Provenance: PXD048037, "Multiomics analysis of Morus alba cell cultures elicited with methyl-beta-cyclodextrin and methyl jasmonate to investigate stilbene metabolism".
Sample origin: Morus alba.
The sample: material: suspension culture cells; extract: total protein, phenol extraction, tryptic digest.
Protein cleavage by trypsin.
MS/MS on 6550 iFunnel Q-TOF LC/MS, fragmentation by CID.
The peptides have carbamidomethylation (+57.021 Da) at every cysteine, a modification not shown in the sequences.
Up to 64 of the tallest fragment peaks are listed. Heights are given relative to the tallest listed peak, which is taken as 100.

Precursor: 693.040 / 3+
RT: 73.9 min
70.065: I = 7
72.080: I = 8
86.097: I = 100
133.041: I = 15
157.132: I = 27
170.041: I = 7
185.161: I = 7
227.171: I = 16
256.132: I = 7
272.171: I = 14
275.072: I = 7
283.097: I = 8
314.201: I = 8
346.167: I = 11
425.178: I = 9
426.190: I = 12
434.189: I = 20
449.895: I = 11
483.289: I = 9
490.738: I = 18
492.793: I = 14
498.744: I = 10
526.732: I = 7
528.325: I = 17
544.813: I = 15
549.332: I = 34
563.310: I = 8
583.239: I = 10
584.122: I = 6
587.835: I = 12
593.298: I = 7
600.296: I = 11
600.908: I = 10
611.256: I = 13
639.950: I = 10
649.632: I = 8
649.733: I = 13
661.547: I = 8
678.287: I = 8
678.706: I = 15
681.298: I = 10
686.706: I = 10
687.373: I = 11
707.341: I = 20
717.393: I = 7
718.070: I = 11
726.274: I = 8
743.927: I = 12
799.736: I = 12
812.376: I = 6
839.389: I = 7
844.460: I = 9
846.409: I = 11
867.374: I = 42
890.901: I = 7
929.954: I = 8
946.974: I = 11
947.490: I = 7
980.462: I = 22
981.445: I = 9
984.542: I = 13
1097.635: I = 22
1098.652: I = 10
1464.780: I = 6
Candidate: ALDFRPK[+43.0058]LIICGGSAYPR - 35% or something unlisted - 65%
Neutral mass: 2076.098 Da
Annotation: immonium P = 70.065; immonium L/I = 86.097; immonium C(cam) = 133.041; a2 = 157.132; y2 = 272.171; y8²⁺ = 434.189; y9²⁺ = 490.738; b8²⁺ = 492.793; b9²⁺ = 549.332; y5 = 593.298; prec-NH3³⁺ = 687.373; y7 = 707.341; y8 = 867.374; y9 = 980.462; b9 = 1097.635